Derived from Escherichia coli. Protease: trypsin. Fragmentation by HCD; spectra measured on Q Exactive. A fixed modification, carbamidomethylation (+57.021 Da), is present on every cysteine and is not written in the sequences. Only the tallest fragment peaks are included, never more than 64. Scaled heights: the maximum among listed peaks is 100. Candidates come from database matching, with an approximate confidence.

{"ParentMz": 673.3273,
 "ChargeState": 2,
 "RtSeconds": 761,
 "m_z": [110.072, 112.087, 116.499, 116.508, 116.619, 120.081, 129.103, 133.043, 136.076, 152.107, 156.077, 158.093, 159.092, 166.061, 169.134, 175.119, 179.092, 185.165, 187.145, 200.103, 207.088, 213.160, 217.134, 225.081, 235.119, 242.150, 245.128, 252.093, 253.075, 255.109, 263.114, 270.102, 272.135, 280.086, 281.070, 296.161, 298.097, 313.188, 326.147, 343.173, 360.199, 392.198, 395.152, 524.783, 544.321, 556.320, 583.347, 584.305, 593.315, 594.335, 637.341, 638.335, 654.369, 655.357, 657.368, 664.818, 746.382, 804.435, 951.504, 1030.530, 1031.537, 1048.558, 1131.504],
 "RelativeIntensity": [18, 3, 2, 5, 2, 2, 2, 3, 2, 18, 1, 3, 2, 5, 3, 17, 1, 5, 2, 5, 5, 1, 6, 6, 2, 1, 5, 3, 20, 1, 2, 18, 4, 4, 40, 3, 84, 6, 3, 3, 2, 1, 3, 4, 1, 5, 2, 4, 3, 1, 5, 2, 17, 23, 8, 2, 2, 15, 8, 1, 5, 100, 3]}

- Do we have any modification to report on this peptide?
  Yes. Reportable: crotonylation on K8.

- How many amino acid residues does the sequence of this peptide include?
  10 residues in total.

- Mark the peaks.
  175.119 y1, 556.320 y4, 657.368 y5, 804.435 y6, 951.504 y7, 1048.558 y8, 524.783 y8^2, 593.315 y9^2, 298.097 b2, 395.152 b3, 158.093 y1-NH3, 1031.537 y8-NH3, 584.305 y9-H2O^2, 280.086 b2-H2O, 133.043 a1, 270.102 a2, 664.818 prec-NH3^2, 217.134 internal PF-CO, 235.119 internal HP, 245.128 internal PF, 392.198 internal PFF, 110.072 imm(H), 112.087 imm(R-NH3), 120.081 imm(F)

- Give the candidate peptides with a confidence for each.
  CHPFFTGK(cr)QR
How sure: fairly confident
Competing matches: none close

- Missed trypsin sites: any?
  No missed cleavages.